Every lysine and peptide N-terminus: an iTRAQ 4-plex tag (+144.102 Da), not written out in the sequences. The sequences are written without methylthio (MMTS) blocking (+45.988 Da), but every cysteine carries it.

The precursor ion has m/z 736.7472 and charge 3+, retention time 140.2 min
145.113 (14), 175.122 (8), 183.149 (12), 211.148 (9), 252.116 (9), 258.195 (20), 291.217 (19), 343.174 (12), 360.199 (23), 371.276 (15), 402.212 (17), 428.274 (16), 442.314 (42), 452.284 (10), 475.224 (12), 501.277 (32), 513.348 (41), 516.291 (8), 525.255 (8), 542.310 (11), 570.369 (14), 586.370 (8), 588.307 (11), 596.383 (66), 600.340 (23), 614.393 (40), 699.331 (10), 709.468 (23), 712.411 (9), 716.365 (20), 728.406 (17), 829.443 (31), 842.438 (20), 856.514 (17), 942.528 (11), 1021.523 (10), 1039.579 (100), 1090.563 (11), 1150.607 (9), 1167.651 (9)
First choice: IIAATIENAQPILQIDNAR
Confidence: confident, 99%
Explained intensity: 66%
Bonds covered: 15 of 18
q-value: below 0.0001
Source protein: Keratin, type I cytoskeletal 16 (KRT16, P08779)
Position in protein: 178-196
Taxon: Homo sapiens
Precursor neutral mass: 2207.220 Da
Peak annotations: 175.122 y1, 258.195 b1, 343.174 y3-NH3, 360.199 y3, 371.276 b2, 442.314 b3, 452.284 internal QPIL, 475.224 y4, 513.348 b4, 588.307 y5, 596.383 b5-H2O, 614.393 b5, 699.331 y6-NH3, 709.468 b6-H2O, 716.365 y6, 829.443 y7, 856.514 b7, 942.528 y8, 1039.579 y9, 1150.607 y10-NH3, 1167.651 y10

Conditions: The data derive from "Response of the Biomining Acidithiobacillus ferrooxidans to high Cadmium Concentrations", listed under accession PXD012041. In terms of species, the sample is from Acidithiobacillus ferrooxidans ATCC 53993. Peptides were generated by digestion with trypsin. Acquisition was done on TripleTOF 5600.